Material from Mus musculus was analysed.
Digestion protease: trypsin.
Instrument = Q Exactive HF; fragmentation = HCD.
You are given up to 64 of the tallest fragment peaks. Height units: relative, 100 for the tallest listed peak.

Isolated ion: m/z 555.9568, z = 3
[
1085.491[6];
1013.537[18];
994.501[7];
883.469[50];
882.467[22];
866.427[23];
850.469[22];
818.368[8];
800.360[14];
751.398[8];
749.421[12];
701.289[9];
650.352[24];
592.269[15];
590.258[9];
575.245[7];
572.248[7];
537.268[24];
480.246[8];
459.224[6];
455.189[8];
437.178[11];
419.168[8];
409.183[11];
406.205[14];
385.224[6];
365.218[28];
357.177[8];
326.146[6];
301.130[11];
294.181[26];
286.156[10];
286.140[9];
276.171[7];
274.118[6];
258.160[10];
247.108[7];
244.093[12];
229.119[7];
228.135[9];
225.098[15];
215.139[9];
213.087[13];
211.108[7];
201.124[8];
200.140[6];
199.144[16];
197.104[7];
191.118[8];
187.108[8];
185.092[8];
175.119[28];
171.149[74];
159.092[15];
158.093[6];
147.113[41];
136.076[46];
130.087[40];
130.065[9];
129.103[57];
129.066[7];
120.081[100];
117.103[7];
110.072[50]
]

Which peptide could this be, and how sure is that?
1. VVETSHYTVLGDAFK - 99%

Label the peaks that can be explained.
y1+ 147.113, y2+ 294.181, y3+ 365.218, y4+ 480.246, y5+ 537.268, y6+ 650.352, y7+ 749.421, y8+ 850.469, y9+ 1013.537, b2+ 199.144, b8++ 459.224, y1-H2O+ 129.103, y1-NH3+ 130.087, y2-H2O+ 276.171, a2+ 171.149, int SH-CO 197.104, int TV 201.124, int VE-H2O 211.108, int SH 225.098, int VE 229.119, int GDA 244.093, int LGD 286.140, int HY 301.130, int TSH 326.146, int LGDA 357.177, int ETSH 455.189, immonium H 110.072, immonium F 120.081, immonium Y 136.076

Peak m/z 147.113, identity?
Peak m/z 147.113 -> y1+: the last residue (K), charge 1+.

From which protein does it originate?
Antiviral innate immune response receptor RIG-I (Rigi, Q6Q899), residues 826 to 840.

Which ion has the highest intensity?
m/z 120.081 is due to immonium F, that is, the immonium ion of phenylalanine.